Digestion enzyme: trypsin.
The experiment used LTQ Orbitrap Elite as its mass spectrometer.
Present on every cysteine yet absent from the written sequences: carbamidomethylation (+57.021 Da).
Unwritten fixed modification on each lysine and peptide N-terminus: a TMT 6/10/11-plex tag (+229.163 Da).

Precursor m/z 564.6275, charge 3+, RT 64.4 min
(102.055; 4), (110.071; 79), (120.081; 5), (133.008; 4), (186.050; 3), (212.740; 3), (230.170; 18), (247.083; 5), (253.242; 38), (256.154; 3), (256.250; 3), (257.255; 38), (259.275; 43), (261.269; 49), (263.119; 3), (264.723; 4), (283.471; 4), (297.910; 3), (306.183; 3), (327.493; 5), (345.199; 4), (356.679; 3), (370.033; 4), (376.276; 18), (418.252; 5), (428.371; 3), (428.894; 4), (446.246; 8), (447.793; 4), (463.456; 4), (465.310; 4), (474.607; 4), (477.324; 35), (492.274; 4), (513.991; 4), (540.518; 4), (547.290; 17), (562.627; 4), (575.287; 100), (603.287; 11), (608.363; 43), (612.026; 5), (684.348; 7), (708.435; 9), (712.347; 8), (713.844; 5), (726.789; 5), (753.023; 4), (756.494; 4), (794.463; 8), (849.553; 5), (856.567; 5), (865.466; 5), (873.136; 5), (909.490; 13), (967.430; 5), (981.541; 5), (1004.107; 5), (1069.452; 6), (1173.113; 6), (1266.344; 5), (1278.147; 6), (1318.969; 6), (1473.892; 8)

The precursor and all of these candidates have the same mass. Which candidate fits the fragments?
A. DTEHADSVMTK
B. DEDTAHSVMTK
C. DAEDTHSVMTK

It is A, DTEHADSVMTK. b and y ions that find a matching peak: 10 for A, 5 for B and 5 for C.

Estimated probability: 0.99
Labelled peaks: immonium E 102.06, immonium H 110.07, tag ion 230.17, b1+ 345.20, b4++ 356.68, y1+ 376.28, a2+ 418.25, b2+ 446.25, y2+ 477.32, a3+ 547.29, b3+ 575.29, y3+ 608.36, a4+ 684.35, b4+ 712.35, y5+ 794.46, y6+ 909.49, b7-H2O+ 967.43